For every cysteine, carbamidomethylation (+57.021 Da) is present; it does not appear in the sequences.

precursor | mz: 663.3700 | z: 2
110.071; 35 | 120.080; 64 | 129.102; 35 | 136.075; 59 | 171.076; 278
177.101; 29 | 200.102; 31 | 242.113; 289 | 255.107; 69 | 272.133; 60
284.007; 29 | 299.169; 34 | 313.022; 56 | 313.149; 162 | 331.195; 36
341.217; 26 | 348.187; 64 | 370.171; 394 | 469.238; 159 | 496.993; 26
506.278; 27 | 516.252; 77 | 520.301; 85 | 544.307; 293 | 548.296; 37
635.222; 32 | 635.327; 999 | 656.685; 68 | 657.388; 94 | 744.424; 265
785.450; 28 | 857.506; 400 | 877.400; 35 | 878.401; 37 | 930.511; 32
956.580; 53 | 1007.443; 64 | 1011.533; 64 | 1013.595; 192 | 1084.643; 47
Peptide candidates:
* (+42.01)-QAAGVISLPVGGSK (confidence 90%)
Mods: acetylation on the N-terminus
Formula: C58H100N16O19
Theoretical neutral mass: 1324.7351 Da
Mass error: -7.2 ppm
Explained intensity: 57%
Measured neutral mass: 1324.725 Da
Ion assignments:
129.102,y1-H2O
171.076,b1
200.102,AAG internal
242.113,b2
299.169,AAGV internal
313.149,b3
341.217,AGVI internal
348.187,y4
370.171,b4
469.238,b5
544.307,y6
657.388,y7
744.424,y8
857.506,y9
956.580,y10
1013.595,y11

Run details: Sample source (organism): Homo sapiens. Enzymatic digestion was performed using trypsin. Acquired with HCD fragmentation.